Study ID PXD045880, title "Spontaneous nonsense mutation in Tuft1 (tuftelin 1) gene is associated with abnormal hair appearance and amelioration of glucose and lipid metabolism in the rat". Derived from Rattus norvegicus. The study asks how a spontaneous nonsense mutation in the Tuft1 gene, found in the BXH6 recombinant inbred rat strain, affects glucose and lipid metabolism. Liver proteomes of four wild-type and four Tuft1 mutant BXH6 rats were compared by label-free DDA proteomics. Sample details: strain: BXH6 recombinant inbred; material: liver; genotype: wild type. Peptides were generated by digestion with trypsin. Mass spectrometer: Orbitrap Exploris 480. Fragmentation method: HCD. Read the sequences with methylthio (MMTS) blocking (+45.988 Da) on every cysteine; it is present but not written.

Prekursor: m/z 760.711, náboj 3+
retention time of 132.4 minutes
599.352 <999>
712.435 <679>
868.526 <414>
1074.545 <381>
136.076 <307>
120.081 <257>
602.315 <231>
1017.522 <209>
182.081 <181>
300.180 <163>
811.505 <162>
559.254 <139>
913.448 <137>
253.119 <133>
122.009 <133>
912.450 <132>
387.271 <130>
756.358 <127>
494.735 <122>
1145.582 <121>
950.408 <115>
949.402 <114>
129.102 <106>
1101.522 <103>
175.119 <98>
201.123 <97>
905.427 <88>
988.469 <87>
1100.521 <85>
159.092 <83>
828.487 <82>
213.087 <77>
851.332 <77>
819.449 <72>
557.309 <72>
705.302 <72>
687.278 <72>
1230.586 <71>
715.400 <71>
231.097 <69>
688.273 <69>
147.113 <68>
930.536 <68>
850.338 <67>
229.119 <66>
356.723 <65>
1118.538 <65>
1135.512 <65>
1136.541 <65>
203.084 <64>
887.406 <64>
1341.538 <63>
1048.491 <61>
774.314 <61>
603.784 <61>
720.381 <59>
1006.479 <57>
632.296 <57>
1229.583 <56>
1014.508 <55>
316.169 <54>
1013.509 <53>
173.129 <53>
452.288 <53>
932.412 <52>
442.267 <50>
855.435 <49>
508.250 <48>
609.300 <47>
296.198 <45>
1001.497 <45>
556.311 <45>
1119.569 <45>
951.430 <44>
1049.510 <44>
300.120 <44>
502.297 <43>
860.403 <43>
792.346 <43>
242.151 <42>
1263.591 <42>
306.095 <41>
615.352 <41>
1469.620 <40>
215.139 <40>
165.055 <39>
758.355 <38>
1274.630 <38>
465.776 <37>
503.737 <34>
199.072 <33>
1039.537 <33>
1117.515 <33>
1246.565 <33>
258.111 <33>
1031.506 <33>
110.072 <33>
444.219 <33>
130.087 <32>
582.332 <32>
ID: LSLQNCSLTEAGCGVLPDVLR, very likely
Molecular formula: C94H162N26O31S4 | Theoretical neutral mass: 2279.0782 Da | Explained intensity: 49% | Bond coverage: 17 of 20 | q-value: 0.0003 | Organism: Rattus norvegicus | Neutral mass: 2279.111 Da | Residues whose order the peaks leave open: L1-S2, L3-Q4, V19-L20
Peaks accounted for: 599.35: y5, 712.44: y6, 868.53: y8, 1074.55: y10, 1017.52: y9, 300.18: y5^2, 811.51: y7, 387.27: y3, 1145.58: y11, 175.12: y1, 201.12: b2, 905.43: b8, 988.47: b9-H2O, 213.09: int(PD), 705.30: b6, 231.10: int(TE), 688.27: b6-NH3, 356.72: y6^2, 1135.51: b10, 887.41: b8-H2O, 1006.48: b9, 173.13: a2, 442.27: b4, 296.20: b3-H2O, 556.31: b5, 502.30: y4, 792.35: b7, 242.15: int(LQ), 1263.59: b12, 306.10: int(CGV), 215.14: int(LT), 1274.63: y12, 1117.52: b10-H2O, 258.11: int(EAG), 582.33: y5-NH3